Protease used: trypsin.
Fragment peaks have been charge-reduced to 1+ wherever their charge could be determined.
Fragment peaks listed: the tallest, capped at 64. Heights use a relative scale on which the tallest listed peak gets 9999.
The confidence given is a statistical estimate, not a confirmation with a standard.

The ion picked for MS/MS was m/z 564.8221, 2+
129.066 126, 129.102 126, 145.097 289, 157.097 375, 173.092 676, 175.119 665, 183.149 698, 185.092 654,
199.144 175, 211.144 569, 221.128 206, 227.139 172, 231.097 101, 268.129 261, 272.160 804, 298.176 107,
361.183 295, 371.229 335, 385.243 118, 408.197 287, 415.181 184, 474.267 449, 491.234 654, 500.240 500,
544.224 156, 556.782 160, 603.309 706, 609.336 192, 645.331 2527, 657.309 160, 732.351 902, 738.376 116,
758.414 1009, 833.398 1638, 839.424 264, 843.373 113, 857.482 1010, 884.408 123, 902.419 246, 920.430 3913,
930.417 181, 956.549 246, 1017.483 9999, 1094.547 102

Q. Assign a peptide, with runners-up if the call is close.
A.
#1 TAVVLPQGTSR, confident

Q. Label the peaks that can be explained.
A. y6 at 645.331; y8 at 857.482; y7 at 758.414; b3 at 272.160; b2 at 173.092; y1 at 175.119; b4 at 371.229; a2 at 145.097; y9 at 956.549

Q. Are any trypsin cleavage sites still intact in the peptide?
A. None.

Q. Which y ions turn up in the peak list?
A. y1, y6, y7, y8 and y9.